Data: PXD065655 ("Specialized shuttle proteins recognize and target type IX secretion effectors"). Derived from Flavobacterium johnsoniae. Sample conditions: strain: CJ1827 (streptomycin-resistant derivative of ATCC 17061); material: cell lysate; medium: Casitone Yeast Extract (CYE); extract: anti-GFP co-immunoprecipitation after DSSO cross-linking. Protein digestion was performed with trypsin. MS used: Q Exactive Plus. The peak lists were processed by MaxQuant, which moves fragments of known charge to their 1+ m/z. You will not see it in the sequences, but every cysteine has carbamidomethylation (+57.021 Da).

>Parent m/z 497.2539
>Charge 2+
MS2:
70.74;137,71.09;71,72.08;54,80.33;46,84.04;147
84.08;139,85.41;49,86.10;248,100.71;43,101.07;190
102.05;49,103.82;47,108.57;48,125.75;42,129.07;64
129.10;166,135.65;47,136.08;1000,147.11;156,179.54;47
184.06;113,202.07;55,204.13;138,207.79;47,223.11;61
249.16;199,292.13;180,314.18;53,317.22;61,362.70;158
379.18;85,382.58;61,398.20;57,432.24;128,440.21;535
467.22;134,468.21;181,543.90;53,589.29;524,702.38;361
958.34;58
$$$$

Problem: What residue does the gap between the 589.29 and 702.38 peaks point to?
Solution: The observed gap, 113.09, agrees with the residue mass of leucine or isoleucine (L/I), 113.08.

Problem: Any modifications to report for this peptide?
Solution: Nope.

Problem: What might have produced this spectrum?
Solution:
1) GAYIEQQGK (confident)

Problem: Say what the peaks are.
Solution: 147.11: y1 | 204.13: y2 | 589.29: y5 | 702.38: y6 | 129.07: b2 | 292.13: b3 | 129.10: y1-H2O | 314.18: y3-H2O | 101.07: a2 | 84.04: imm E-H2O | 84.08: imm K-NH3 | 86.10: imm L/I | 102.05: imm E | 136.08: imm Y

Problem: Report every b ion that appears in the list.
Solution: b2 and b3.